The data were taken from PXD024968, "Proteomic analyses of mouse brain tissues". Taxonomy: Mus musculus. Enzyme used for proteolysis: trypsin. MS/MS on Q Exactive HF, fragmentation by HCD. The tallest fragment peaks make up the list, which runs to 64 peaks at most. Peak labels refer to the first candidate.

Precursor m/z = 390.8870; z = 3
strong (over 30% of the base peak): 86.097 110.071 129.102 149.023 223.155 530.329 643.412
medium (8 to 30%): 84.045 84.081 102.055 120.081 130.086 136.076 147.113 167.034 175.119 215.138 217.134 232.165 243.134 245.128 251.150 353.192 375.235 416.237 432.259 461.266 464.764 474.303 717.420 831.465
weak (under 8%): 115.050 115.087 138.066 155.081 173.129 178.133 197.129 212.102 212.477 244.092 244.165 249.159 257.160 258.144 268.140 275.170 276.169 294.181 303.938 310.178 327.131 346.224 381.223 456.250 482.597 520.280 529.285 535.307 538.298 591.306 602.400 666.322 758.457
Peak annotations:
175.119	y1 +R
276.169	y2 +T
375.235	y3 +V
474.303	y4 +V
602.400	y5 +K
717.420	y6 +D
831.465	y7 +N
416.237	y7 2+
464.764	y8 2+ +P
310.178	y8 3+
529.285	y9 2+ +E
353.192	y9 3+
243.134	b2 +LE
456.250	y8-NH3 2+
520.280	y9-H2O 2+
215.138	a2
327.131	int(PND)
84.045	imm. E-H2O
84.081	imm. K-NH3
86.097	imm. L/I
102.055	imm. E
Rank 1: LEPNDKVVTR
Confidence in the match: 99%
Not ruled out: none
Formula: C50H87N15O17 | Calculated mass: 1169.6404 Da | Precursor mass error: -1.1 ppm | Matched intensity: 32% | Protein: Titin (Ttn, A2ASS6) | Species: Mus musculus | Order not shown by the fragments: none